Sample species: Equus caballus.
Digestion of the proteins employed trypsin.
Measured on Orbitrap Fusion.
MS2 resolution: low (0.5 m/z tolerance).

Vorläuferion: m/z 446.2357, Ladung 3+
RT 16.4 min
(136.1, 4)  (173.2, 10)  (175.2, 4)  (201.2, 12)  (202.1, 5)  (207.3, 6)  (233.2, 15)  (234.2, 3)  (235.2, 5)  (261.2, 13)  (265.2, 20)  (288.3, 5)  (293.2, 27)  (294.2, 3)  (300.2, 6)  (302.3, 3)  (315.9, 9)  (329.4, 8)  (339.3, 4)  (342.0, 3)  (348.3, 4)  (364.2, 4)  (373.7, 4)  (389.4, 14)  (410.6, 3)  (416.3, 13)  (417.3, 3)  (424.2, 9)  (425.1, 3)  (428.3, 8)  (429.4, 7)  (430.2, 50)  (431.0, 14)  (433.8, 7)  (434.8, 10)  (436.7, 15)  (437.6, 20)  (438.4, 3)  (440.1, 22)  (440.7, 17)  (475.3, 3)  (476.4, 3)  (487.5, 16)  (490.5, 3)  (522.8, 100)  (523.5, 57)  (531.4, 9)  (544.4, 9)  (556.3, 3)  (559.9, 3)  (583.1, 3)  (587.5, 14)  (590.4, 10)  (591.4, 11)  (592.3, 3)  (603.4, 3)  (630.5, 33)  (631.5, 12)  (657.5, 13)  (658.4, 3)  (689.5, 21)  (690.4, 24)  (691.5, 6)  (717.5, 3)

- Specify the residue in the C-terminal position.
  Arginine, symbol R.

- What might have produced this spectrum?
  YEALKEPM(ox)IAR - 0.99

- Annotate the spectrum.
  175.2 → y1
265.2 → a2
293.2 → b2
302.3 → y5^2
364.2 → b3
416.3 → b7^2
487.5 → y8^2
522.8 → y9^2
587.5 → y10^2
603.4 → y5

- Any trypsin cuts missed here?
  After K5; 1 in total.

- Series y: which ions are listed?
  y1, y5, y8, y9 and y10.